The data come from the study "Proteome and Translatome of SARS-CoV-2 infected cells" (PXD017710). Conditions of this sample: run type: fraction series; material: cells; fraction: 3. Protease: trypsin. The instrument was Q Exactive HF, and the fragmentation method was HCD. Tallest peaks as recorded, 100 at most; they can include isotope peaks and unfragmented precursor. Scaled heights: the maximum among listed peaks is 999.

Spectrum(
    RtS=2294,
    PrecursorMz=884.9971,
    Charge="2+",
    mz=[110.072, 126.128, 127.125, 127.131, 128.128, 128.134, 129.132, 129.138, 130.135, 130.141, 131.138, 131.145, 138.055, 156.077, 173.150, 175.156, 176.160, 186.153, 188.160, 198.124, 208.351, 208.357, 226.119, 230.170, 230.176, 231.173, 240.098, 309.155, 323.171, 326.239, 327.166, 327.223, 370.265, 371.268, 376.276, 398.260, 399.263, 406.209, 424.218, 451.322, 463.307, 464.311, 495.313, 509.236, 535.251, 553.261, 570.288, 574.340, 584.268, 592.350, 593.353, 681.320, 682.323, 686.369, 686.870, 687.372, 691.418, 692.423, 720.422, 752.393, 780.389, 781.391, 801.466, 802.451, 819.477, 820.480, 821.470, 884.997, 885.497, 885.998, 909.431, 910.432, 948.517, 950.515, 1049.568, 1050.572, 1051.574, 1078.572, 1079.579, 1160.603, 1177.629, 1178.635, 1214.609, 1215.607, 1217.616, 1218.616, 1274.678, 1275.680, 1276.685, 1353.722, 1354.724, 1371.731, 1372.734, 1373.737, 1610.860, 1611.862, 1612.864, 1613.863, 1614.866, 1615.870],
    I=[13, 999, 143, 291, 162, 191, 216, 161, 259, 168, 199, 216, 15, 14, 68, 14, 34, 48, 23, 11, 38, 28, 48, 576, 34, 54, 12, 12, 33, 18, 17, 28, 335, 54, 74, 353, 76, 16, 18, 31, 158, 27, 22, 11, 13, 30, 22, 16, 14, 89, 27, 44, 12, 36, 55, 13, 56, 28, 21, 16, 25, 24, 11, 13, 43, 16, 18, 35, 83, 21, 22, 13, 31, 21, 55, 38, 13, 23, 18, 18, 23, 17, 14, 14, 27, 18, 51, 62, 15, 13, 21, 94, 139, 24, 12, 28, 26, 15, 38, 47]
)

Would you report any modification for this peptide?
Yes, report a TMT 6/10/11-plex tag on the N-terminus and a TMT 6/10/11-plex tag on K12.

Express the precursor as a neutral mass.
It is 1767.980 Da, since (m/z − 1.00728) × 2 gives that value.

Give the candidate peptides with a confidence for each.
(+229.16)-PAPPQTEQVESK(+229.16) [almost certain]

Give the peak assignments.
tag reporter = 126.128, tag reporter = 127.125, tag reporter = 127.131, tag reporter = 128.128, tag reporter = 128.134, tag reporter = 129.132, tag reporter = 129.138, tag reporter = 130.135, tag reporter = 130.141, tag reporter = 131.138, tag reporter = 131.145, internal PQ-CO = 198.124, internal PQ = 226.119, cleaved tag = 230.170, cleaved tag+i = 231.173, internal PQT-H2O = 309.155, internal PPQ = 323.171, internal PQT = 327.166, b1 = 327.223, a2 = 370.265, a2+i = 371.268, y1 = 376.276, b2 = 398.260, b2+i = 399.263, internal PPQT = 424.218, y2 = 463.307, y2+i = 464.311, b3 = 495.313, internal PPQTE = 553.261, y3-H2O = 574.340, internal PQTEQ = 584.268, y3 = 592.350, y3+i = 593.353, internal PPQTEQ = 681.320, internal PPQTEQ+i = 682.323, y10²⁺ = 686.369, y10²⁺+i = 686.870, y10²⁺+2i = 687.372, y4 = 691.418, y4+i = 692.423, b5 = 720.422, y5-H2O = 801.466, y5-NH3 = 802.451, y5 = 819.477, y5+i = 820.480, b6 = 821.470, parent²⁺ = 884.997, y6 = 948.517, b7 = 950.515, y7 = 1049.568, a8 = 1050.572, a8+i = 1051.574, b8 = 1078.572, b8+i = 1079.579, y9 = 1274.678, y9+i = 1275.680, y9+2i = 1276.685, y10-H2O = 1353.722, y10-H2O+i = 1354.724, y10 = 1371.731, y10+i = 1372.734, y10+2i = 1373.737